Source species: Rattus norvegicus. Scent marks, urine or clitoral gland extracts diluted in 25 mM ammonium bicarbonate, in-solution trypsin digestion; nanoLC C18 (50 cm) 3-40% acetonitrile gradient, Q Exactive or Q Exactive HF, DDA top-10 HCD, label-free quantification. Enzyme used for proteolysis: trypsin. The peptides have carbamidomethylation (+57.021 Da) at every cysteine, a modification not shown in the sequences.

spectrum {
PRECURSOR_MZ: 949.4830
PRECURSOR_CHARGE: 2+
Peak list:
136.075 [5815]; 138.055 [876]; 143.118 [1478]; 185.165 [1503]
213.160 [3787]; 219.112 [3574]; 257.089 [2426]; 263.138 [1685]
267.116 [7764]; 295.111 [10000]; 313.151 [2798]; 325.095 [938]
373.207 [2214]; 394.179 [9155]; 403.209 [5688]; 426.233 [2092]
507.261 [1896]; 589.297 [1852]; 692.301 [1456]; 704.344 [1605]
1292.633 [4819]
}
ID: YMVLVPSQLYTETPEK
Est. probability: 0.90
Modifications: none | Chemical formula: C87H136N18O27S | Theoretical neutral mass: 1896.9543 Da | Error: -1.5 ppm | Share of listed intensity explained: 75% | Backbone bonds with an ion: 6 of 15 | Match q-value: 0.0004 | Order taken from the database: Y1-M2, P6-Y10, T11-T13, P14-K16
Marked peaks:
ion	m/z
b2+	295.111
b3+	394.179
a2+	267.116
Imm-Y	136.075
y11+	1292.633
internal-VL	213.160
internal-PSQ	313.151
y3+	373.207
internal-PSQL	426.233
b4+	507.261
internal-PSQLY	589.297
y6+	704.344
internal-VL-CO	185.165